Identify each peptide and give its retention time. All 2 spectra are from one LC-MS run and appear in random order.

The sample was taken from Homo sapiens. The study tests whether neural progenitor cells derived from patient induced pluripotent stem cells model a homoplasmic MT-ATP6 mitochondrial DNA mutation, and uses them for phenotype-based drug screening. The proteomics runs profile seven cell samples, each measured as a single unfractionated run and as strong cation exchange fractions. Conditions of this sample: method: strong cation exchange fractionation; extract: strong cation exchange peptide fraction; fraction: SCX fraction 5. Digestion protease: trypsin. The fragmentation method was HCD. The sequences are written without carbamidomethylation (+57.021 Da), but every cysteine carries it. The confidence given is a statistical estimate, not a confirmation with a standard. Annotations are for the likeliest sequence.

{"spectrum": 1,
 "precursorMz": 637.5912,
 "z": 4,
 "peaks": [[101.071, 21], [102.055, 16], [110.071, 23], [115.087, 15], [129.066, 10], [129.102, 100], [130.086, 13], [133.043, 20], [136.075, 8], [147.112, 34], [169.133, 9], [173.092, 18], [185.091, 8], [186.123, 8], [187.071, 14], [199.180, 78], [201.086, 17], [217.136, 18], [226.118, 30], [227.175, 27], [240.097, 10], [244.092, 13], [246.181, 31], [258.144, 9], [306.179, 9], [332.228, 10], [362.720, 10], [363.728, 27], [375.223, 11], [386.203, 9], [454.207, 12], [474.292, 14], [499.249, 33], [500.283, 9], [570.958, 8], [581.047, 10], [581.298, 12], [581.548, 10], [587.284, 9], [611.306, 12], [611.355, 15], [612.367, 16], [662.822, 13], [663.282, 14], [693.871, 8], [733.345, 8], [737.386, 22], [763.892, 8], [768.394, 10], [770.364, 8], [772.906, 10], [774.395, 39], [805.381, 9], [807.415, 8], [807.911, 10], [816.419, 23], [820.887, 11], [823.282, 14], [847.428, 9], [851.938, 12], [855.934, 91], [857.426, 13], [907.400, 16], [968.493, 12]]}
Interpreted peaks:
- y1-H2O, 129.102
- y16^2+, 855.934
- a2, 199.180
- y21^3+, 774.395
- y1, 147.112
- y2, 246.181
- int QP, 226.118
- b2, 227.175
- imm(H), 110.071
- imm(Q), 101.071
- imm(E), 102.055
- b5, 612.367
- y5, 611.355
- y4, 474.292
- y1-NH3, 130.086
- y12-NH3^2+, 662.822
- y18^2+, 968.493
- y21^4+ isotope, 581.298
- y3, 375.223
- y6^2+, 362.720
- y21^4+ 2nd isotope, 581.548
- y21^4+, 581.047
- y15^2+ isotope, 807.911
- b3-H2O^2+, 169.133
- y5^2+, 306.179
- int KEQ, 386.203
- y16-NH3^2+, 847.428
- int KE, 258.144
- y15^2+, 807.415
- int GK, 186.123
- y16^3+, 570.958
- y14^2+, 763.892
- int PS, 185.091
Best candidate: IIKEQPQPSGKQESGSEIHVEVK, 0.99
RT (min): 31.0

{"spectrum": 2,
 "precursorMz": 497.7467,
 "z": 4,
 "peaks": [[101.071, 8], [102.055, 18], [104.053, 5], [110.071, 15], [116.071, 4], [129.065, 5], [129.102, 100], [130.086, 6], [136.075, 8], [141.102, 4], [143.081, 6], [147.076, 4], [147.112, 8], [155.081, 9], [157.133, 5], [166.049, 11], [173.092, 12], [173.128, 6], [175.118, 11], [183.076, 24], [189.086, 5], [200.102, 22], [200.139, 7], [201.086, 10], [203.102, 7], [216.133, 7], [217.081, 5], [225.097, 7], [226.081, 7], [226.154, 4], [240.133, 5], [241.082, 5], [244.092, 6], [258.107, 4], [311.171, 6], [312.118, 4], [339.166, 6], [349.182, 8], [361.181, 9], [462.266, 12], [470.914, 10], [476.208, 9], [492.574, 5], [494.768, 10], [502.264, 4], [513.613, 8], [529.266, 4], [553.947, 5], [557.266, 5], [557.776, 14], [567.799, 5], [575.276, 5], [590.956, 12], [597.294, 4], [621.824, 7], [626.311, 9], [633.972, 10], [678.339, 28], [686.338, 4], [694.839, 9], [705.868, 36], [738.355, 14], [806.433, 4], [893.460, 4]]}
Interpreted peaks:
- y6, 678.339
- b2-NH3, 183.076
- b2, 200.102
- imm(E), 102.055
- imm(H), 110.071
- y13^2+, 738.355
- y4, 462.266
- y1, 175.118
- y12^2+, 694.839
- y11^2+, 626.311
- y3, 349.182
- imm(Q), 101.071
- y15^3+, 553.947
- y13^3+, 492.574
- y9-H2O^2+, 502.264
- b3-NH3, 312.118
- y8, 893.460
- y7, 806.433
Best candidate: AQEALSHTEQSKSELSSR, 0.99
RT (min): 21.6